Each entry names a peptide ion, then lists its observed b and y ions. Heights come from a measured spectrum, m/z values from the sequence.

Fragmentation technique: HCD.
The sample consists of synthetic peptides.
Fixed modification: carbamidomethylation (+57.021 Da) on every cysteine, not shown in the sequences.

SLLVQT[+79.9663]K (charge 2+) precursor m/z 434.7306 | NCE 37
147.113 <47%> <y1> | 201.123 <100%> <b2> |
314.207 <12%> <b3> | 328.127 <13%> <y2> |
456.185 <12%> <y3> | 555.254 <37%> <y4> |
668.338 <29%> <y5>

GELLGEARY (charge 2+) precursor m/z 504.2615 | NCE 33
182.081 <7%> <y1> | 187.071 <36%> <b2> |
298.145 <4%> <y5(2+)> | 300.155 <30%> <b3> |
338.182 <2%> <y2> | 354.687 <1%> <y6(2+)> |
409.219 <22%> <y3> | 538.262 <7%> <y4> |
595.283 <100%> <y5> | 708.367 <52%> <y6> |
821.452 <15%> <y7>

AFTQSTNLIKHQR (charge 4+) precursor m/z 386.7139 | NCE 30
175.119 <29%> <y1> | 219.113 <25%> <b2> |
220.622 <10%> <y3(2+)> | 284.669 <17%> <y4(2+)> |
303.178 <28%> <y2> | 320.160 <4%> <b3> |
341.211 <25%> <y5(2+)> | 397.753 <27%> <y6(2+)> |
440.236 <100%> <y3> | 448.219 <3%> <b4> |
454.775 <34%> <y7(2+)> | 505.299 <12%> <y8(2+)> |
548.815 <48%> <y9(2+)> | 568.331 <89%> <y4> |
612.844 <3%> <y10(2+)> | 663.368 <4%> <y11(2+)> |
681.415 <47%> <y5> | 794.500 <10%> <y6> |
908.542 <7%> <y7>

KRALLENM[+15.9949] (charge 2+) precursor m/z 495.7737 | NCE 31
166.053 <87%> <y1> | 280.096 <45%> <y2> |
285.203 <6%> <b2> | 356.229 <15%> <b6(2+)> |
413.251 <13%> <b7(2+)> | 469.325 <24%> <b4> |
582.409 <52%> <b5> | 711.451 <100%> <b6> |
825.494 <75%> <b7>

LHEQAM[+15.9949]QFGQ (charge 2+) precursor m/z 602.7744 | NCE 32
147.076 <85%> <y1> | 204.098 <100%> <y2> |
251.150 <35%> <b2> | 351.166 <29%> <y3> |
363.666 <27%> <b6(2+)> | 380.193 <16%> <b3> |
427.695 <13%> <b7(2+)> | 479.225 <12%> <y4> |
508.251 <16%> <b4> | 579.289 <41%> <b5> |
726.324 <56%> <b6> | 854.383 <76%> <b7> |
1001.451 <31%> <b8> | 1058.472 <24%> <b9>